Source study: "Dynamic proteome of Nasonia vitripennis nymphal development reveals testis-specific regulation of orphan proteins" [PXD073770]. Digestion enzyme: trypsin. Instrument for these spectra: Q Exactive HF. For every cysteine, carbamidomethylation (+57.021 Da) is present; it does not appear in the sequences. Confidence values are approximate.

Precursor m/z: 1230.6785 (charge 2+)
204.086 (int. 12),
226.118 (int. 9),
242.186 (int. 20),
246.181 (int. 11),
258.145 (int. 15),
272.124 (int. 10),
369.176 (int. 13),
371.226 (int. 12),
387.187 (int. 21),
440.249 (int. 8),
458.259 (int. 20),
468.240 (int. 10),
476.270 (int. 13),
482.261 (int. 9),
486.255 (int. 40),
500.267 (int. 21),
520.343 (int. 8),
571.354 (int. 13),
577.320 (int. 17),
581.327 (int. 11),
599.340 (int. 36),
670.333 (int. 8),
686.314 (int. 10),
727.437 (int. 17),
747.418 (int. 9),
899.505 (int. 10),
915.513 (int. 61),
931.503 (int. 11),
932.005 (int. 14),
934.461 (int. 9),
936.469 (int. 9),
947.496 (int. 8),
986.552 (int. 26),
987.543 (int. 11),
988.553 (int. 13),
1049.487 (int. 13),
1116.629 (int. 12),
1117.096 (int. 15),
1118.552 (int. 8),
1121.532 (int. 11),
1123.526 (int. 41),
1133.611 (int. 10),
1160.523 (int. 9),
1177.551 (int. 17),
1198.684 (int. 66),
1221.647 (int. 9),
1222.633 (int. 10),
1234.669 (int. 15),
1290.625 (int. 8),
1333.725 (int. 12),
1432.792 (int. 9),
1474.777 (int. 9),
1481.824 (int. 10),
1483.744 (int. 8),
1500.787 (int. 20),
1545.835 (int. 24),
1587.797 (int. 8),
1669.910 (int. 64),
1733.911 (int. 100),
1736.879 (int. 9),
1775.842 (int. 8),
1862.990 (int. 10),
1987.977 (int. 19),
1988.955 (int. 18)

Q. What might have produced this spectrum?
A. VETGVLKPGM[Oxidation]VVTFAPAGLTTEVK
Est. probability: 99%

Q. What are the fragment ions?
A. 246.181 [y2]; 476.270 [y4]; 577.320 [y5]; 747.418 [y7]; 915.513 [y9]; 986.552 [y10]; 1133.611 [y11]; 1234.669 [y12]; 1333.725 [y13]; 1432.792 [y14]; 1733.911 [y17]; 931.503 [y18 2+]; 1116.629 [y22 2+]; 387.187 [b4]; 486.255 [b5]; 599.340 [b6]; 727.437 [b7]; 1474.777 [b14]; 1545.835 [b15]; 458.259 [y4-H2O]; 1669.910 [y17-CH4SO]; 899.505 [y18-CH4SO 2+]; 369.176 [b4-H2O]; 468.240 [b5-H2O]; 581.327 [b6-H2O]; 1481.824 [b15-CH4SO]; 1221.647 [precursor-H2O 2+]; 226.118 [int PAG]; 242.186 [int LK]; 258.145 [int TGV]; 371.226 [int TGVL]; 440.249 [int PAGLT]; 932.005 [y18 2+ isotope]

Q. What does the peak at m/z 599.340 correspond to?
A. The peak at m/z 599.340 is the ion b6, which here means the first 6 residues (VETGVL), charge 1+.

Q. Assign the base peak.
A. m/z 1733.911 is identified as y17, representing the last 17 residues (PGMVVTFAPAGLTTEVK), charge 1+.

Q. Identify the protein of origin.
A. Elongation factor 1-alpha (100114226, A0A7M7LUH4), residues 267 to 290; the same sequence is also encoded elsewhere (other genes: 2).